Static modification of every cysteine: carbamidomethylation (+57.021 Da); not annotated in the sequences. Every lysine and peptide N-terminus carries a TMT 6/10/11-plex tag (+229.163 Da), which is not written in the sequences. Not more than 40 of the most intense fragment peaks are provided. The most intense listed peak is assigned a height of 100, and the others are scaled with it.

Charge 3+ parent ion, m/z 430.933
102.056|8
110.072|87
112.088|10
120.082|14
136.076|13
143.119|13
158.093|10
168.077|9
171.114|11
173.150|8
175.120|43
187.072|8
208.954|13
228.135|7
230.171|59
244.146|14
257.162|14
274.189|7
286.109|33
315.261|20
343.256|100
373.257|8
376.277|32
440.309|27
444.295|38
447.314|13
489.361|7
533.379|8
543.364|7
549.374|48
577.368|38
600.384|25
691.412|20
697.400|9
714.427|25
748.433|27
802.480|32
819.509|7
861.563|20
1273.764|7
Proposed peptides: {"IPHNGVAVVR": "near certain, 99%"}
Modifications: only the fixed ones | Elemental formula: C55[13C]4H100N17[15N]O14 | Calculated mass: 1289.7771 Da | Share of listed intensity explained: 73% | Bonds covered: 9 of 9 | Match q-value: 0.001 | Precursor neutral mass: 1289.777 Da
Peak labels: 110.07 imm H; 112.09 imm R-NH3; 143.12 int. VA-CO; 158.09 y1-NH3; 171.11 int. VA; 175.12 y1; 228.14 int. GVA; 230.17 cleaved tag; 257.16 y2-NH3; 274.19 y2; 315.26 a1; 343.26 b1; 373.26 y3; 440.31 b2; 444.30 y4; 543.36 y5; 549.37 a3; 577.37 b3; 600.38 y6; 691.41 b4; 697.40 y7-NH3; 714.43 y7; 748.43 b5

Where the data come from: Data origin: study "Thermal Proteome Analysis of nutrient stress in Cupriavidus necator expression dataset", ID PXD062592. Origin (species): Cupriavidus necator H16. Sample details: strain: H16; material: cells. Proteins were subjected to digestion with trypsin. The instrument was Q Exactive. Peaks come from MaxQuant's processed lists, in which most multiply charged fragments are given as 1+.